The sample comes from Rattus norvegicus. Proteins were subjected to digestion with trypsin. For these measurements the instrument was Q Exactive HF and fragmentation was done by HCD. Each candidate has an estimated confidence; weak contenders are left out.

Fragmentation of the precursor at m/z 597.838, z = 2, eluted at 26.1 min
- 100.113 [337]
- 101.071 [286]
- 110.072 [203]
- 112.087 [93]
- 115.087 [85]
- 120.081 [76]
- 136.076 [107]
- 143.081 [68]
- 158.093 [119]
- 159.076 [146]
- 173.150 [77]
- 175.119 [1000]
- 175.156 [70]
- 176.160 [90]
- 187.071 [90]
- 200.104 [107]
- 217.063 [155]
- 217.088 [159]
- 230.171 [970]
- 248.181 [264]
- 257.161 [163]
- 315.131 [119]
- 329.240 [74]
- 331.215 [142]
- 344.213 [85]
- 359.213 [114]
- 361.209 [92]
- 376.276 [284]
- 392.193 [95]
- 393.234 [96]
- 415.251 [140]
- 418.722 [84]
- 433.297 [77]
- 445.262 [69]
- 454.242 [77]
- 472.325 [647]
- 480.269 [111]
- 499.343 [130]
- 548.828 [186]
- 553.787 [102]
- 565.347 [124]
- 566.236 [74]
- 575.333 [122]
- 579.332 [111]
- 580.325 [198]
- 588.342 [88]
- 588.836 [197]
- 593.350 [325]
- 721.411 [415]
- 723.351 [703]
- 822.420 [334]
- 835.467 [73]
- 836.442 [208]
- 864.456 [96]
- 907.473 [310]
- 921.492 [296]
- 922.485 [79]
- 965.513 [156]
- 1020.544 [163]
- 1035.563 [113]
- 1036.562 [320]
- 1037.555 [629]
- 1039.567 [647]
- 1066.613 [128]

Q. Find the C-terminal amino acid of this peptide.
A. Arginine, i.e. R.

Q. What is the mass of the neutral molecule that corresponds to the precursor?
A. That works out to 1193.661 Da: (m/z − 1.00728) × 2.

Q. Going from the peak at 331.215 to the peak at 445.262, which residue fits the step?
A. Difference 114.047, in line with asparagine (N) (residue mass 114.043).

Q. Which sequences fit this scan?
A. (+229.16)-TNYDVVVR, 0.99

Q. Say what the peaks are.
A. y1 at 175.119, y4 at 472.325, y7 at 864.456, b1 at 331.215, b2 at 445.262, b4 at 723.351, b5 at 822.420, b6 at 921.492, b7 at 1020.544, y1-NH3 at 158.093, y2-NH3 at 257.161, a3 at 580.325, precursor-H2O²⁺ at 588.836, R-NH3 immonium at 112.087, Y immonium at 136.076, whole tag at 230.171

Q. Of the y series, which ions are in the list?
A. y1, y4 and y7.

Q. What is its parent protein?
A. Pumilio homolog 3 (Pum3, Q562C7), residues 129 to 136; the same sequence is also encoded elsewhere (other genes: 1).

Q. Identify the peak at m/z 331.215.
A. m/z 331.215, ion b1, the first residue (T), charge 1+.